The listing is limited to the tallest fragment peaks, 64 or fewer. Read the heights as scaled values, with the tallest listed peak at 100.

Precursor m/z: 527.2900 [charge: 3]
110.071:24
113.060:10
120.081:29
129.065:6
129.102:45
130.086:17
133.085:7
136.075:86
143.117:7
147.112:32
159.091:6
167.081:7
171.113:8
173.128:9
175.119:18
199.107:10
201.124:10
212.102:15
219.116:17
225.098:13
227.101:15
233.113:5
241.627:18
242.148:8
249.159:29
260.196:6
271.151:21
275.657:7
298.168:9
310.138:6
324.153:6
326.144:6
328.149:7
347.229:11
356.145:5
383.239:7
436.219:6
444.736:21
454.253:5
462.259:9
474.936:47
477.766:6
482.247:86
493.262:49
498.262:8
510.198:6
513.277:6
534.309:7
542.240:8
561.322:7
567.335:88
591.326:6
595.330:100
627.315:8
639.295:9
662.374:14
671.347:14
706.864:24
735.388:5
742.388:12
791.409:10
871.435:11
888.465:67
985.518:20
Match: RNPNLPPETVDSLK, very likely
Modified residues: none | Elemental formula: C68H114N20O23 | Precursor mass error: +7.3 ppm | Cleavages seen: 11 of 13 | Source protein: Apolipoprotein D (APOD, P05090) | Location: 151-164 | Organism: Homo sapiens | Measured neutral mass: 1578.848 Da | Residues whose order the peaks leave open: R1-N2, P3-N4
Annotated peaks:
129.102 y(1)-H2O
130.086 y(1)-NH3
147.112 y(1)
173.128 int. TV-CO
199.107 int. PE-CO
201.124 int. TV
212.102 int. NP
227.101 int. PE
233.113 b(4)-NH3++
241.627 b(4)++
260.196 y(2)
271.151 b(2)
298.168 b(5)++
310.138 int. PET-H2O
324.153 int. PPE
326.144 int. NPN
328.149 int. PET
347.229 y(3)
436.219 y(8)-NH3++
444.736 y(8)++
454.253 a(4)
462.259 y(4)
482.247 b(4)
493.262 y(9)++
542.240 int. PETVD
561.322 y(5)
567.335 a(5)
595.330 b(5)
639.295 int. PPETVD
662.374 y(6)
791.409 y(7)
871.435 y(8)-NH3
888.465 y(8)
985.518 y(9)

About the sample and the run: organism=Homo sapiens. Conditions of this sample: material: urine; clinical group: healthy; extract: protein fraction (ultrafiltration retentate, digested); fraction: fraction 6; method: LC-MS/MS, Q Exactive. Fragmentation mode: HCD.